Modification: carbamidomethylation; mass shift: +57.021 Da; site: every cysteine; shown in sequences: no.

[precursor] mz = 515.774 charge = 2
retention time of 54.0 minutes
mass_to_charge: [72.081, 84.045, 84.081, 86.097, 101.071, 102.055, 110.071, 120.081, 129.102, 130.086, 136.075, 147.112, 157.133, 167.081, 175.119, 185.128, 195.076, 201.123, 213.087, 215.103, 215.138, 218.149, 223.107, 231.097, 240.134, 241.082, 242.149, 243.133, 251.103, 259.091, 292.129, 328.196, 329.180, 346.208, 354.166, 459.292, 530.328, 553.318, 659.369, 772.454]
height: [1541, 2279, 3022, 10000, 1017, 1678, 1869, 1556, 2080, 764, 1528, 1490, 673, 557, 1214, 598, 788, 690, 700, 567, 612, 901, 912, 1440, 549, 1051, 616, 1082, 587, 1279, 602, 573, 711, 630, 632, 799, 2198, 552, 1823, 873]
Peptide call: EELEALQAK
Certainty: confident
Other possibilities: none found
Modifications: none
Elemental formula: C44H75N11O17
Theoretical neutral mass: 1029.5342 Da
Share of listed intensity explained: 75%
Bond coverage: 7 of 8
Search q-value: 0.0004
Source protein: Exostosin-2 (Ext2, P70428)
Protein positions: 267-275
Measured neutral mass: 1029.533 Da
Stretches of unproven order: none
Matched peaks:
imm(L/I): 86.097
imm(K-NH3): 84.081
imm(E-H2O): 84.045
y5: 530.328
y1-H2O: 129.102
y6: 659.369
a1: 102.055
y1: 147.112
a2: 231.097
b2: 259.091
internal-EL: 243.133
b2-H2O: 241.082
imm(Q): 101.071
y2: 218.149
y7: 772.454
y4: 459.292
y1-NH3: 130.086
y3-NH3: 329.180
y2-NH3: 201.123
internal-AL-CO: 157.133
b3-H2O: 354.166
y3: 346.208
internal-LQ: 242.149
internal-EL-CO: 215.138
internal-AL: 185.128
y3-H2O: 328.196

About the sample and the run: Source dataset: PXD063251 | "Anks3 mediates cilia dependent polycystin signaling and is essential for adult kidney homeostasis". The sample analysed here came from Mus musculus. The sample was digested using trypsin. These spectra were measured on Q Exactive Plus.